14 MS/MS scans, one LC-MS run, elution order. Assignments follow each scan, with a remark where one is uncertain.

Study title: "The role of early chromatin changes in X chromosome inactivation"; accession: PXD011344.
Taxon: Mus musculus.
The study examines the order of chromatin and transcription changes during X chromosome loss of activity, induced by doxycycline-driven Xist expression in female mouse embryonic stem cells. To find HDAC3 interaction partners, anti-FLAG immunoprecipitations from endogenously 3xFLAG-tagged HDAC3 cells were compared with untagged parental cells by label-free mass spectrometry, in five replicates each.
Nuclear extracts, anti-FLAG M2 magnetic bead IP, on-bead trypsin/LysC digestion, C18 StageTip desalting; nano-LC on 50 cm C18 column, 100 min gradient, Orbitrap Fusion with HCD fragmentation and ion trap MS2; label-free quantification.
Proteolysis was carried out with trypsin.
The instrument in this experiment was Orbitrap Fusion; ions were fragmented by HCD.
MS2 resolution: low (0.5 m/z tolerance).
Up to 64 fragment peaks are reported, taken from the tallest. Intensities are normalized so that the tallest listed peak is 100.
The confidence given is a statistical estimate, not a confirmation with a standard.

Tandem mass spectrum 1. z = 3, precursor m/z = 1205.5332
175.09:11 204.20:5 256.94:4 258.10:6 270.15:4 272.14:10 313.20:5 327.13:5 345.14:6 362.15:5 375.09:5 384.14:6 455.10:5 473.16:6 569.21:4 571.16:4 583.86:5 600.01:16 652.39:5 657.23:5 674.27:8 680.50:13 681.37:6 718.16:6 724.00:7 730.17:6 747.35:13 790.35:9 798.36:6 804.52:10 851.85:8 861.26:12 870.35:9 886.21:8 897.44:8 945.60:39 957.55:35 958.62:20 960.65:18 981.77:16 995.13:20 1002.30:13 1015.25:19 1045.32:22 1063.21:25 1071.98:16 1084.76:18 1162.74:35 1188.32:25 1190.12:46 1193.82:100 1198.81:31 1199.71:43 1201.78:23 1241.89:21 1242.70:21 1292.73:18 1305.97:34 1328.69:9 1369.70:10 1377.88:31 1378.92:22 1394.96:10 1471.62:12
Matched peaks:
175.09 y1
747.35 y7
1063.21 y19++
1198.81 y22++
1292.73 y24++
1377.88 y26++
1471.62 y28++
258.10 b3
345.14 b4
473.16 b5
674.27 b7
1305.97 b26++
327.13 b4-H2O
455.10 b5-H2O
569.21 b6-H2O
657.23 b7-NH3
897.44 b19-H2O++
1241.89 b25++ or y23++
1199.71 p-H2O+++
Shortlist:
  AADSQNSGEGNTSAAESSFSQEVAREQQ[Deamidated]PTSASER [0.15]
  AADSQNSGEGNTSAAESSFSQ[Deamidated]EVAREQQPTSASER [0.10]
  AADSQNSGEGNTSAAESSFSQEVAREQ[Deamidated]QPTSASER [0.10]

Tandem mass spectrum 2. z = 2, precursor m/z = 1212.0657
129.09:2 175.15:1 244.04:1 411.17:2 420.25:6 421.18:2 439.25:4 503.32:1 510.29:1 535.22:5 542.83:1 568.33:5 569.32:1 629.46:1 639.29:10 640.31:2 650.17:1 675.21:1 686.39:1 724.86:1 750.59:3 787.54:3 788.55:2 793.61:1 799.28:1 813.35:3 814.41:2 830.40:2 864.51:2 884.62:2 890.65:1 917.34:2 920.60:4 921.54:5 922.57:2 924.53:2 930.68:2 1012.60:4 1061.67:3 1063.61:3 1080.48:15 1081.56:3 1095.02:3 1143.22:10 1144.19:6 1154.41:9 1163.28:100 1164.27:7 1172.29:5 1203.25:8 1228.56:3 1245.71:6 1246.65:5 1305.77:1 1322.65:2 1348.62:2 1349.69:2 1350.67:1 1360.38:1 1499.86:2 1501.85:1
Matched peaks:
175.15 y1
420.25 y4
535.22 y5
813.35 y7
1080.48 y10
1061.67 y19++
439.25 b4
568.33 b5
639.29 b6
864.51 b8
1063.61 b10
1012.60 y19-H3PO4++
1245.71 b12-H3PO4
1163.28 p-H3PO4++
1203.25 p-H2O++
569.32 b5 13C
640.31 b6 13C
814.41 y7 13C
1081.56 y10 13C
1246.65 b12-H3PO4 13C
Shortlist:
  STLHEAPKAQLS[Phospho]PGLYDDSSAR [0.95]

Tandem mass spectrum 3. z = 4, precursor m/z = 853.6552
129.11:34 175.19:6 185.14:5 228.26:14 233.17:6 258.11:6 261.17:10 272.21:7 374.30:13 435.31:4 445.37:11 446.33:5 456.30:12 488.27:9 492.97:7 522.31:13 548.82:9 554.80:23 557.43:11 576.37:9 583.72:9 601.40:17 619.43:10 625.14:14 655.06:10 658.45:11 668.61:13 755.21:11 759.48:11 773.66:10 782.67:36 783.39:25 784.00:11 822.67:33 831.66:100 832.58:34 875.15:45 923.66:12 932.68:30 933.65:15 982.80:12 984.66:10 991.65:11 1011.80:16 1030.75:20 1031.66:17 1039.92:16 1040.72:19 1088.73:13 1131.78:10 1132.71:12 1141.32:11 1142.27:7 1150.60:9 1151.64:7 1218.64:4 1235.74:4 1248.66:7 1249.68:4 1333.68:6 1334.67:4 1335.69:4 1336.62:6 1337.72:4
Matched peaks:
175.19 y1
272.21 y2
456.30 y4
557.43 y5
658.45 y6
984.66 y9
492.97 y9++
1248.66 y11
625.14 y11++
668.61 y12++
831.66 y16++
875.15 y17++
583.72 y17+++
932.68 y18++
1011.80 y20++
1039.92 y21++
1141.32 y23++
228.26 b2
488.27 b4
601.40 b5
759.48 b7
1218.64 b12
1333.68 b13
1150.60 y11-H3PO4
619.43 y12-H3PO4++
655.06 y13-H3PO4++
782.67 y16-H3PO4++
923.66 y18-H2O++
1088.73 y22-H2O++
1249.68 y11 13C
1334.67 b13 13C
Shortlist:
  KVPYLASSPSTSDGGTDSPGTASPS[Phospho]PTKTTPSPR [0.95]

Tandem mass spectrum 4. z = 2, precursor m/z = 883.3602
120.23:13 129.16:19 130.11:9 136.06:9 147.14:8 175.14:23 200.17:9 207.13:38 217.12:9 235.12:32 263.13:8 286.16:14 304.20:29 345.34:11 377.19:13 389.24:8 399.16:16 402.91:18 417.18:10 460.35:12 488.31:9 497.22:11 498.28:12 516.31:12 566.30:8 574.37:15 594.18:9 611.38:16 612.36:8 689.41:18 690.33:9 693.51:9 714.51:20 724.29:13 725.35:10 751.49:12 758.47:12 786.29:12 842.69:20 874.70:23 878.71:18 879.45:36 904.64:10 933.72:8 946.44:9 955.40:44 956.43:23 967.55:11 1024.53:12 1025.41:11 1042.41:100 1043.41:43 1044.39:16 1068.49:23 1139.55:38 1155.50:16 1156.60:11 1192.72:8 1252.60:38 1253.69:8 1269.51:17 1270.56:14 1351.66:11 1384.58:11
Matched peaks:
175.14 y1
304.20 y2
460.35 y3
574.37 y4
689.41 y5
955.40 y7
1042.41 y8
1155.50 y9
1269.51 y10
1384.58 y11
235.12 b2
497.22 b4
611.38 b5
724.29 b6
286.16 y2-H2O
217.12 b2-H2O
594.18 b5-NH3
207.13 a2
120.23 F immonium
612.36 b5 13C
690.33 y5 13C
956.43 y7 13C
1043.41 y8 13C
1156.60 y9 13C
1270.56 y10 13C
Shortlist:
  SFFDNISC[Trioxidation]DDNRER [0.90]

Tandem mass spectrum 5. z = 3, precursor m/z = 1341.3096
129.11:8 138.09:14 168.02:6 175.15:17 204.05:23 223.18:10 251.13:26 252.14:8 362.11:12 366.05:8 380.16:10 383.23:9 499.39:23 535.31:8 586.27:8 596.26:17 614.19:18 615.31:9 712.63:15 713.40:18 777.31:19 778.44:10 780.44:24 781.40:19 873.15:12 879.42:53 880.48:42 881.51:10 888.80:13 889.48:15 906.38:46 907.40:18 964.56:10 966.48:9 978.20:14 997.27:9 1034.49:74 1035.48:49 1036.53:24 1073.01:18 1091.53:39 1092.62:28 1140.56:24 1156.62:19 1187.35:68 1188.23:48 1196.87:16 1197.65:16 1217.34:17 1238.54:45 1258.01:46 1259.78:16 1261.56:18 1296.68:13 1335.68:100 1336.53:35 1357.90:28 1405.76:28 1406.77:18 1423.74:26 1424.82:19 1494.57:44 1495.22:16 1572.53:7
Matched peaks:
175.15 y1
383.23 y3
780.44 y7
879.42 y8
1091.53 y10
1494.57 y27++
1258.01 y33+++
251.13 b2
380.16 b3
614.19 b5
777.31 b6
906.38 b7
1034.49 b8
1073.01 b18++
1187.35 b20++
1357.90 b23++
362.11 b3-H2O
596.26 b5-H2O
223.18 a2
586.27 a5
615.31 b5 13C
778.44 b6 13C
907.40 b7 13C
1035.48 b8 13C
1092.62 y10 13C
Shortlist:
  HLESFYEKPPPGFIKEDETKPEDCIPDVPGNEHAR with an M+1 precursor [0.80]

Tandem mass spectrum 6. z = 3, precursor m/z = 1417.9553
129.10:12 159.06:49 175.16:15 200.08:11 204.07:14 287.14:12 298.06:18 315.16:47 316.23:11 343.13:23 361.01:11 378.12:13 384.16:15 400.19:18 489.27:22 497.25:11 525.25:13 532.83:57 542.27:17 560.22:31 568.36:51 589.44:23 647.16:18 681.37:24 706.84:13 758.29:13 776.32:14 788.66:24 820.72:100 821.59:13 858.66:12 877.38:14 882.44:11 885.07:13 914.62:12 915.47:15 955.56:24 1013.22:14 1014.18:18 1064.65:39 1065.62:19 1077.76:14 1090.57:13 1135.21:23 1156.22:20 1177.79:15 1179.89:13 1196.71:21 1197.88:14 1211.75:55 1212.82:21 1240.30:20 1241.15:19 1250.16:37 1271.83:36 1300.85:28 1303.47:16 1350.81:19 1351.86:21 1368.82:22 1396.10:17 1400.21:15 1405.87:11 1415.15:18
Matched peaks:
175.16 y1
400.19 y4
568.36 y6
681.37 y7
1064.65 y11
532.83 y11++
1177.79 y12
589.44 y12++
955.56 y18++
1013.22 y19++
1077.76 y20++
1135.21 y21++
1350.81 y25++
1415.15 y26++
489.27 b4
560.22 b5
776.32 b7
877.38 b8
343.13 b3-H2O
542.27 b5-H2O
758.29 b7-H2O
1303.47 b12-H2O
647.16 b6 or y13++
159.06 W immonium
1065.62 y11 13C
Shortlist:
  SSWQASETEDLSTETTTQDEDEDDEEDLPGTKLPAPAGR with an M+1 precursor [0.85]

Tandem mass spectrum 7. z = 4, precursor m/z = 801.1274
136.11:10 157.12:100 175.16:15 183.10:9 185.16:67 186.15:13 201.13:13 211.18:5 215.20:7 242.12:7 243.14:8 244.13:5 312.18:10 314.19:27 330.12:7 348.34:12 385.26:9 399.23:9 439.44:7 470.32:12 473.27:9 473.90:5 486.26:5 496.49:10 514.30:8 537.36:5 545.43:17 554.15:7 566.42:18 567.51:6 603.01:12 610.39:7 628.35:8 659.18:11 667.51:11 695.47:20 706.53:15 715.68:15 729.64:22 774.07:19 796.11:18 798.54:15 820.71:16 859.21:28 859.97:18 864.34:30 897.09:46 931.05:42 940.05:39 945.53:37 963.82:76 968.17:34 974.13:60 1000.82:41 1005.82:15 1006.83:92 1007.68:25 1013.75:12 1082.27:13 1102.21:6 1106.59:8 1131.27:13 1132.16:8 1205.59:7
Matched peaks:
175.16 y1
312.18 y2
399.23 y3
470.32 y4
695.47 y6
348.34 y6++
545.43 y9++
603.01 y10++
774.07 y13++
1005.82 y17++
1131.27 y19++
859.21 y22+++
897.09 y23+++
940.05 y24+++
963.82 y25+++
1006.83 y26+++
185.16 b2
314.19 b3
385.26 b4
514.30 b5
439.44 y8-H3PO4++
1106.59 y10-H3PO4
554.15 y10-H3PO4++
667.51 y12-H3PO4++
798.54 y14-H3PO4++
1013.75 y18-H3PO4++
1082.27 y19-H3PO4++
864.34 y23-H3PO4+++
931.05 y25-H3PO4+++
974.13 y26-H3PO4+++
486.26 a5
157.12 a2 or y1-H2O
Shortlist:
  ALEAELDAQHLSETFDNIDNLS[Phospho]PKASHR [0.95]

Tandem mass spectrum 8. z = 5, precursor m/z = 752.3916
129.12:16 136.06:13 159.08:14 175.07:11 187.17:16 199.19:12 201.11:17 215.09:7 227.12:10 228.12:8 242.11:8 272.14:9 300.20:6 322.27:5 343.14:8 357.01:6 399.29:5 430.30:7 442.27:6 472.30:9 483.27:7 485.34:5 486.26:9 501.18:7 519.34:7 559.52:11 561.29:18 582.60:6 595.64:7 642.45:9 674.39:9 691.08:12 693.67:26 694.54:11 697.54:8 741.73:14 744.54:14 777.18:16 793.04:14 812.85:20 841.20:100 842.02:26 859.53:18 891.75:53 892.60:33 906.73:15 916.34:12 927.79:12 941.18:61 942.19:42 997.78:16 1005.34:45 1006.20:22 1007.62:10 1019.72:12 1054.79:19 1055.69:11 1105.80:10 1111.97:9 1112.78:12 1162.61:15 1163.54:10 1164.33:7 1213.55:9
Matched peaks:
841.20 y14++
891.75 y15++
941.18 y16++
1005.34 y17++
1054.79 y18++
1111.97 y19++
1162.61 y20++
519.34 b6
129.12 y1-H2O
399.29 y3-NH3
501.18 b6-H2O
1213.55 b14-H2O or y21++
Shortlist:
  GSASESPSASVAEATTTDVQVTPTALLQLDREQIRK with an M+1 precursor [0.90]

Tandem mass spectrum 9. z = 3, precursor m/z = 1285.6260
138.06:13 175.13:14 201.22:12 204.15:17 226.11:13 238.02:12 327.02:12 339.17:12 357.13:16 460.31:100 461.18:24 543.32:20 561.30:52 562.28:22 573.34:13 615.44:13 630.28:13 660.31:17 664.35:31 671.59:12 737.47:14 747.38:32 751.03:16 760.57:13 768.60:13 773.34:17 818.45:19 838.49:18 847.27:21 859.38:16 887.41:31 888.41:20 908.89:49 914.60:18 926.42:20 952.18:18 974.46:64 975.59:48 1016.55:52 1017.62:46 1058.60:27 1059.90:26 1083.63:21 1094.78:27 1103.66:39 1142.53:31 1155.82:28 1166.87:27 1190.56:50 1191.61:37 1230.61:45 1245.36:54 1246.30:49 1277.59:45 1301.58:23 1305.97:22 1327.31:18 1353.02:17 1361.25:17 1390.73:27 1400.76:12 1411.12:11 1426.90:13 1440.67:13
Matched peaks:
175.13 y1
460.31 y4
561.30 y5
660.31 y6
747.38 y7
818.45 y8
1016.55 y10
1103.66 y11
1190.56 y12
1277.59 y13
1390.73 y14
952.18 y19++
1440.67 y29++
543.32 b5
630.28 b6
887.41 b9
974.46 b10
1142.53 b12
615.44 b13++
737.47 b15++
773.34 b16++
357.13 a3
461.18 y4 13C
562.28 y5 13C
888.41 b9 13C
975.59 b10 13C
1191.61 y12 13C
Shortlist:
  RDISASEGASPASLMAM[Oxidation]GTTSPQLSLSSSPTASVTPSTR with an M+2 precursor [0.75]
  RDISASEGASPASLM[Oxidation]AMGTTSPQLSLSSSPTASVTPSTR with an M+2 precursor [0.20]

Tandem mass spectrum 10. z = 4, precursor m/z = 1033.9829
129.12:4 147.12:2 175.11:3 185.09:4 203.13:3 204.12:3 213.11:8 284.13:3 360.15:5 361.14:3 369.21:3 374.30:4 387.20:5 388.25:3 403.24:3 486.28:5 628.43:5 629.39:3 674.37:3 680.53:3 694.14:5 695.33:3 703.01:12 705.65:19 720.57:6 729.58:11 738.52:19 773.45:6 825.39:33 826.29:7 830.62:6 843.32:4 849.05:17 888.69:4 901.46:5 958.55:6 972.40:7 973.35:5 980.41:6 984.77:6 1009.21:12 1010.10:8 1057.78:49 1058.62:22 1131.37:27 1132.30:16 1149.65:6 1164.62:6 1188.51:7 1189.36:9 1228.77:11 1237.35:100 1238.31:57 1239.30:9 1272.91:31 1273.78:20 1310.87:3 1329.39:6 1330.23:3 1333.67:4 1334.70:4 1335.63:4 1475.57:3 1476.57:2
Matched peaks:
147.12 y1
374.30 y3
888.69 y8
1009.21 y18++
1057.78 y19++
705.65 y19+++
1131.37 y20++
1188.51 y21++
1237.35 y22++
825.39 y22+++
1272.91 y23++
849.05 y23+++
203.13 b2
703.01 b14++
1475.57 b15
738.52 b15++
129.12 y1-H2O
185.09 b2-H2O
387.20 b4-H2O
486.28 b5-H2O
729.58 b15-H2O++
175.11 a2
1476.57 b15 13C
Shortlist:
  SDTTVESSHSGSNDAIAPDFPPQMLGTRDDDLSNTVNIK with an M+1 precursor [0.90]

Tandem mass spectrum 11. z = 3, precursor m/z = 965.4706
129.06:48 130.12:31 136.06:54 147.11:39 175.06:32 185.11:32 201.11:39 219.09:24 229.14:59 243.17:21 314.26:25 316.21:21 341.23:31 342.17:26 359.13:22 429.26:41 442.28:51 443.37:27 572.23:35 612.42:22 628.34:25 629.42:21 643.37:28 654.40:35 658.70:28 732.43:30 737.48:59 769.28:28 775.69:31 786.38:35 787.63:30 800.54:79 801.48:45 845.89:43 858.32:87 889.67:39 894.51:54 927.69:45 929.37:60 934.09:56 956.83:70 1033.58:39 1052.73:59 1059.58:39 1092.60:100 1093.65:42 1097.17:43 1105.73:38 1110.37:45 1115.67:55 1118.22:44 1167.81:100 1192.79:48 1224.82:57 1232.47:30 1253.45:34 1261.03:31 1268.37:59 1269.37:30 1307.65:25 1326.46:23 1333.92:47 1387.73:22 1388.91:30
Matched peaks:
147.11 y1
359.13 y3
800.54 y7
929.37 y8
1092.60 y9
858.32 y14++
1052.73 y17++
1110.37 y18++
1167.81 y19++
927.69 y23+++
229.14 b2
1307.65 b11
654.40 b11++
786.38 b13++
1268.37 b21++
129.06 y1-H2O
341.23 y3-H2O
201.11 a2
845.89 b21+++ or y21+++
136.06 Y immonium
801.48 y7 13C
1093.65 y9 13C
Shortlist:
  IDMSLDDFQNKYTMVYEPDKTLVK with an M+1 precursor [0.75]

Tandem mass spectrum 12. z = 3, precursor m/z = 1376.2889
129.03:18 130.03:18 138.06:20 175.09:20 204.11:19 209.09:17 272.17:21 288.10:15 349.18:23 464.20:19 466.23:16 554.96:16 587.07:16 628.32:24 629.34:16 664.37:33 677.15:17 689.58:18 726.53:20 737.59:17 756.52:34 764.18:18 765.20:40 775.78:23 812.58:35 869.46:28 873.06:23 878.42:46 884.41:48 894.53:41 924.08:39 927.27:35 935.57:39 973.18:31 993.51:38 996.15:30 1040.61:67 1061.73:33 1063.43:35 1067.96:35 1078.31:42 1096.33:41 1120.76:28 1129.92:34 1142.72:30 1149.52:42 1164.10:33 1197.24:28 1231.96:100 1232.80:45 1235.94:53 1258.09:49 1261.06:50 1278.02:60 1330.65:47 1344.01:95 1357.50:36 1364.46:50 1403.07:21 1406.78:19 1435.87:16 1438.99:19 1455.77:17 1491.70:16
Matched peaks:
175.09 y1
349.18 y3
464.20 y4
664.37 y6
765.20 y7
878.42 y8
1142.72 y10
1330.65 y12
935.57 y17++
1258.09 y35+++
756.52 b13++
1129.92 b21++
764.18 b14-H3PO4++
1120.76 b21-H2O++
1344.01 p-H3PO4+++
Shortlist:
  STS[Phospho]PETKHSEFLSIAGTTTSDYSTTSSTTYLTSLDSSR [0.45]
  S[Phospho]TSPETKHSEFLSIAGTTTSDYSTTSSTTYLTSLDSSR [0.10]
  STSPETKHSEFLS[Phospho]IAGTTTSDYSTTSSTTYLTSLDSSR [0.10]
  STSPETKHS[Phospho]EFLSIAGTTTSDYSTTSSTTYLTSLDSSR [0.10]

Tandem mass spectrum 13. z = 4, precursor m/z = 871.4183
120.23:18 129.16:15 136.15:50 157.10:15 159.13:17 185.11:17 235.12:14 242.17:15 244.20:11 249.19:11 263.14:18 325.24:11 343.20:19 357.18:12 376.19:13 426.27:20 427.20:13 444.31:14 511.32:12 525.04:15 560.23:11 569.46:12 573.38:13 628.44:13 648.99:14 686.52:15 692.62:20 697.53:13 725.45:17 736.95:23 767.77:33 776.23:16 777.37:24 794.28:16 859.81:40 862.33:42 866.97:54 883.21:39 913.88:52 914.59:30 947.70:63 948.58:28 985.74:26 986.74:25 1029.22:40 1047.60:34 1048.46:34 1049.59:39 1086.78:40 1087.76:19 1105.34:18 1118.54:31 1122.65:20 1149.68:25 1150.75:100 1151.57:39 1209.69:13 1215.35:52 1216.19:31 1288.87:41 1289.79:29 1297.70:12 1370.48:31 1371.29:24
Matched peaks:
697.53 y6
648.99 y11++
883.21 y15++
947.70 y16++
1029.22 y17++
686.52 y17+++
1086.78 y18++
1150.75 y20++
767.77 y20+++
1215.35 y21++
1288.87 y22++
1370.48 y23++
913.88 y23+++
1047.60 y26+++
185.11 b2
242.17 b3
343.20 b4
325.24 b4-H2O
511.32 b5-H2O
725.45 b7-H2O
157.10 a2 or y1-H2O
859.81 b15++ or y22+++
866.97 p-H2O++++
120.23 F immonium
136.15 Y immonium
159.13 W immonium
Shortlist:
  SPGTWTIYFEGADYESHLMRENAELAQPLR with an M+1 precursor [0.95]

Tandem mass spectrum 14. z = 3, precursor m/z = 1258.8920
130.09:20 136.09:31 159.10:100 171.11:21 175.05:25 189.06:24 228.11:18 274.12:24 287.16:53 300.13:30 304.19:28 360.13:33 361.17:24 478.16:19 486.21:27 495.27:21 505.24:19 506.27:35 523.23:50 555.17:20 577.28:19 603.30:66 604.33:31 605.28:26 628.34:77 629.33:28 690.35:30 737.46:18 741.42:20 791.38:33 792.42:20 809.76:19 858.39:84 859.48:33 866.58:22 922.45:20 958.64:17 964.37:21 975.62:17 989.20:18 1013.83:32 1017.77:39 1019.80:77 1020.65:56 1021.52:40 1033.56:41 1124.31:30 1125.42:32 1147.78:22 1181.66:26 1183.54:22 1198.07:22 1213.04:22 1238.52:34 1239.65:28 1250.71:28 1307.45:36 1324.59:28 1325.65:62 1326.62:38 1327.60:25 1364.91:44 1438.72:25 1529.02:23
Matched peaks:
304.19 y2
506.27 y4
603.30 y5
690.35 y6
858.39 y8
1021.52 y9
1364.91 y24++
1013.83 y26+++
189.06 b2
360.13 b4
523.23 b5
737.46 b7
171.11 b2-H2O
228.11 b3-H2O
505.24 b5-H2O
495.27 a5
136.09 Y immonium
159.10 W immonium
604.33 y5 13C
859.48 y8 13C
Shortlist:
  STGNYVDFYSAARPYSELN[Deamidated]YETSHYPASPDSWV [0.50]
  STGNYVDFYSAARPYSELNYETSHYPASPDSWV with an M+1 precursor [0.20]
  STGNYVDFYSAAR[Deamidated]PYSELNYETSHYPASPDSWV [0.05]